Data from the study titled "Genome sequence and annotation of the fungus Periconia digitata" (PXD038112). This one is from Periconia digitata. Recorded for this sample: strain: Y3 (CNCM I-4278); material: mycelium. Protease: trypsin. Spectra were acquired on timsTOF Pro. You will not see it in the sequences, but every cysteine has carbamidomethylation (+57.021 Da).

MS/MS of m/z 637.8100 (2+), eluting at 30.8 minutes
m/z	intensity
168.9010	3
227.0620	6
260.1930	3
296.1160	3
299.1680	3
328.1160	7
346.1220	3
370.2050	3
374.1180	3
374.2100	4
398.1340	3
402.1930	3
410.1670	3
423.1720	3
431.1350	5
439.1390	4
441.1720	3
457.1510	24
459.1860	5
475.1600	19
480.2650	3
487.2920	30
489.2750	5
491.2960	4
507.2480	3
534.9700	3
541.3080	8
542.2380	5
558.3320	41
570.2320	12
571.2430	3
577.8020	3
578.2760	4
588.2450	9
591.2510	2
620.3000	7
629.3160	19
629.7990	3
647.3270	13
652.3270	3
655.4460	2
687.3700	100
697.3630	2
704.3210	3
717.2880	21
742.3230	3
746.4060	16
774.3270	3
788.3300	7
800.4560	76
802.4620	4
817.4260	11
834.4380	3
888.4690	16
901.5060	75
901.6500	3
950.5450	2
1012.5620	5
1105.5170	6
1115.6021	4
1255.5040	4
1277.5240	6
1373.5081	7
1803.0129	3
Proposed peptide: [+42.0106]-SDETLEALQAR, confident
Modifications: acetylation on the N-terminus
Molecular formula: C52H87N15O22
Mass error: -7.5 ppm
Share of listed intensity explained: 65%
Cleavages seen: 6 of 10
Protein: OTU domain-containing protein (PDIGIT_LOCUS15788, A0A9W4UT45)
Residues: 2-12
Species: Periconia digitata
Order taken from the database: S1-E3, Q9-R11
Fragment assignments:
227.0620 → b(2)-H2O
346.1220 → a(3)
374.1180 → b(3)
374.2100 → y(3)
457.1510 → b(4)-H2O
475.1600 → b(4)
487.2920 → y(4)
541.3080 → y(5)-NH3
558.3320 → y(5)
570.2320 → b(5)-H2O
588.2450 → b(5)
687.3700 → y(6)
717.2880 → b(6)
788.3300 → b(7)
800.4560 → y(7)
901.5060 → y(8)